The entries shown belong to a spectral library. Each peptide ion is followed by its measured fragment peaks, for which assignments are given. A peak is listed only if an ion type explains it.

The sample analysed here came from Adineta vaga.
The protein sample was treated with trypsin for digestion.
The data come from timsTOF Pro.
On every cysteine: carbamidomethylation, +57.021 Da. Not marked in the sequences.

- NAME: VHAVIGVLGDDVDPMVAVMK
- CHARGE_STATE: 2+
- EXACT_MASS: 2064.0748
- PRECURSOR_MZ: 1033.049
Ion m/z	Intensity %	assignment
676.416	100	b7
520.325	100	b5
789.498	75	b8
775.420	68	y7
407.240	67	b4
1276.586	44	y12
308.171	43	b3
577.347	37	b6
648.425	24	a7
492.333	21	a5
846.524	21	b9
1389.674	16	y13
1219.569	16	y11
1291.674	13	b13 iso1
379.246	12	a4
448.261	12	y4
844.939	11	b17²⁺
890.441	11	y8
377.224	11	y3
1290.664	10	b13
237.136	10	b2
1104.541	10	y10
894.472	9	b18²⁺
983.514	8	y19²⁺
1076.567	8	b11
547.328	7	y5
914.983	7	y18²⁺
989.520	6	y9
1024.030	6	prec-H2O²⁺
421.253	5	int. HAVI
260.145	5	y2-H2O
759.881	5	b15²⁺
1545.768	5	y15
1175.656	5	b12
961.542	4	b10
645.841	3	b13²⁺
END
Posterior probability: 0.99

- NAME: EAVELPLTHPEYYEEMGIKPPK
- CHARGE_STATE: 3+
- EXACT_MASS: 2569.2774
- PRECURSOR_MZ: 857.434
Ion m/z	Intensity %	assignment
1015.010	100	y17²⁺
1072.048	42	y18²⁺ iso1
1136.072	35	y19²⁺
341.219	31	y3
411.187	30	b4-H2O
429.196	28	b4
1071.552	23	y18²⁺
851.431	15	prec-H2O³⁺
300.155	15	b3
639.416	12	y6
542.284	12	b5
514.288	11	a5
899.504	9	y8
524.268	9	b5-H2O
790.884	9	y13²⁺
282.146	8	b3-H2O
1127.075	7	y19-H2O²⁺
1006.003	7	y17-H2O²⁺
770.461	7	y7
449.252	6	int. PLTH
229.117	6	int. VE
469.315	6	y4
1185.606	5	y20²⁺
450.250	5	y8²⁺
END
Posterior probability: 0.99